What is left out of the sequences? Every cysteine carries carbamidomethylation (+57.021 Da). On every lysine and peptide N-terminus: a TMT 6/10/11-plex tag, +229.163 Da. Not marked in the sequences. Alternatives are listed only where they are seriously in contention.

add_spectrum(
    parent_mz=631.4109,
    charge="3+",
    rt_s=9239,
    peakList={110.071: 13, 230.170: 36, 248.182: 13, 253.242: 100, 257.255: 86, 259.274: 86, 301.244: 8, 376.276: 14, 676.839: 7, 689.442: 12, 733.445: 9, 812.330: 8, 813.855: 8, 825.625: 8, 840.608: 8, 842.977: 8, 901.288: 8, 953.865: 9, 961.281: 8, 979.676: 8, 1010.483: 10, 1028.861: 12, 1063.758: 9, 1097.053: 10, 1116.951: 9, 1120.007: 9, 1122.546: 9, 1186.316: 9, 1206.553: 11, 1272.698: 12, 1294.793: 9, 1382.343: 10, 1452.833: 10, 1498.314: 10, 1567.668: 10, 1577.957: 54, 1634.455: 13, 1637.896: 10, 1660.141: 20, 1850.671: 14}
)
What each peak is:
* 376.276 = y1
* 689.442 = y4
* 733.445 = b5
* 301.244 = a1
* 230.170 = tag ion
First choice: VLGAYIKELAK
Certainty: 90%
Modified residues: only the fixed ones
Molecular formula: C81[13C]12H157N16[15N]3O21
Monoisotopic mass: 1891.2115 Da
Cleavages seen: 3 of 10
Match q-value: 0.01
From protein: Cytosolic nonspecific dipeptidase (MGAL_10B057153, A0A8B6GU63)
Protein positions: 150-160
Taxon: Mytilus galloprovincialis
Order not shown by the fragments: V1-Y5, I6-K7, E8-A10

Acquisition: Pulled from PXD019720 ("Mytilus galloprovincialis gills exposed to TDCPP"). Source organism: Mytilus galloprovincialis. Conditions of this sample: run type: fraction series; material: gills; mixed conditions: control, solvent control (acetone) and TDCPP 10 µg/L at 7 and 28 days; extract: high pH reversed-phase peptide fraction; fraction: fraction 8. Proteolytic enzyme: trypsin. Instrument for these spectra: LTQ Orbitrap Elite.